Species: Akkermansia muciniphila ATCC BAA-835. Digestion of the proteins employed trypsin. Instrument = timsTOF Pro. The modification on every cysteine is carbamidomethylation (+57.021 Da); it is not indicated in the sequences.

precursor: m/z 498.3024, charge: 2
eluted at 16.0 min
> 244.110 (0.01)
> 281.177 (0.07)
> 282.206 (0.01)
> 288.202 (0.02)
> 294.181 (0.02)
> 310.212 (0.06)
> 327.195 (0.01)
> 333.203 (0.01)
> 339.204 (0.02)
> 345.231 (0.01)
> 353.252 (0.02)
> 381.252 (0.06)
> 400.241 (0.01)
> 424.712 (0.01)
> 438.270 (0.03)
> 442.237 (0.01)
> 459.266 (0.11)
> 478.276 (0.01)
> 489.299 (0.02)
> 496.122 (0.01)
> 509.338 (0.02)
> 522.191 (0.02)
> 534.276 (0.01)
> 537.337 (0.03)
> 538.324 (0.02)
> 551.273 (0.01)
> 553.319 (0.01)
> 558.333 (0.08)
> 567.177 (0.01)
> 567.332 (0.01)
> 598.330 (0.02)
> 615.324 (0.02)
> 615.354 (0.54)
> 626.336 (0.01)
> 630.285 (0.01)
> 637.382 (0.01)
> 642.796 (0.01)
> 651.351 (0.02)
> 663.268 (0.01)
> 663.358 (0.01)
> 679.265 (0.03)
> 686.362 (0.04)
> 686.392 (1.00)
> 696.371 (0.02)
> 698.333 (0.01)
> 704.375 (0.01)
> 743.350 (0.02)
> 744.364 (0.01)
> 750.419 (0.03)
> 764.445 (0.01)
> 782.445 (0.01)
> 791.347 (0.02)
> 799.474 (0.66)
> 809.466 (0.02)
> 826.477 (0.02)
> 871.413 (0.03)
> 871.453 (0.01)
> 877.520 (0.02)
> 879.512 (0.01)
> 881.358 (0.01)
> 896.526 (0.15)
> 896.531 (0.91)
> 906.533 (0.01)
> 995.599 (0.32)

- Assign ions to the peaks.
  459.266 is y4 | 558.333 is y5 +V | 615.354 is y6 +G | 686.392 is y7 +A | 799.474 is y8 +L | 400.241 is y8²⁺ | 896.531 is y9 +P | 310.212 is b3 +VPL | 381.252 is b4 +A | 438.270 is b5 +G | 537.337 is b6 +V | 442.237 is y4-NH3 | 598.330 is y6-NH3 | 782.445 is y8-NH3 | 353.252 is a4 | 489.299 is prec-H2O²⁺ | 995.599 is prec | 339.204 is int(PLAG)

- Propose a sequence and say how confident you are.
  VPLAGVNLGR [0.99]

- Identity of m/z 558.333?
  The peak at m/z 558.333 is the ion y5, which here means the last 5 residues (VNLGR), charge 1+.

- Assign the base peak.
  Peak m/z 686.392 -> y7: the last 7 residues (AGVNLGR), charge 1+.